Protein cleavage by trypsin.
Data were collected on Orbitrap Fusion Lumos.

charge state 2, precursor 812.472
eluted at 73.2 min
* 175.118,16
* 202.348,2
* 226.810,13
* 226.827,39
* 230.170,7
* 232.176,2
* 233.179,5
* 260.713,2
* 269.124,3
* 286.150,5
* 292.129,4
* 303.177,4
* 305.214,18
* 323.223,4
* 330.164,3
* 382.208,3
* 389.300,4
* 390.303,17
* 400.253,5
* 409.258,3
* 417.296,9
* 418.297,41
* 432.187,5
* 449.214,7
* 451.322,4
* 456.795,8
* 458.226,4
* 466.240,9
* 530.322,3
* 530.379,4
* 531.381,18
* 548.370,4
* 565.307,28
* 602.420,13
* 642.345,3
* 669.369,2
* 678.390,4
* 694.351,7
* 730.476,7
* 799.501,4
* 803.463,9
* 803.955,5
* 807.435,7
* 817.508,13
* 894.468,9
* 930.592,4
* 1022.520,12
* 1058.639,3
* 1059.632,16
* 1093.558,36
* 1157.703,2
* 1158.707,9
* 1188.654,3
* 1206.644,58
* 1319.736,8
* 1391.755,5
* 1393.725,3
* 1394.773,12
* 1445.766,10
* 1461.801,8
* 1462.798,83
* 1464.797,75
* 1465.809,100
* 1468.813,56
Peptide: [TMTpro]-ILAQSIEVYQR - 99%
Modified residues: a TMTpro tag on the N-terminus
Calculated monoisotopic mass: 1622.9316 Da
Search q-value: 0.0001
Annotation: 175.118 y1, 286.150 y2-NH3, 292.129 internal-YQ, 303.177 y2, 305.214 cleaved tag, 330.164 internal-SIE, 390.303 a1, 418.297 b1, 449.214 y3-NH3, 458.226 internal-QSIE, 466.240 y3, 531.381 b2, 565.307 y4, 602.420 b3, 694.351 y5, 730.476 b4, 799.501 b5-H2O, 803.463 p-H2O++, 803.955 p-NH3++, 807.435 y6, 817.508 b5, 894.468 y7, 930.592 b6, 1022.520 y8, 1059.632 b7, 1093.558 y9, 1158.707 b8, 1206.644 y10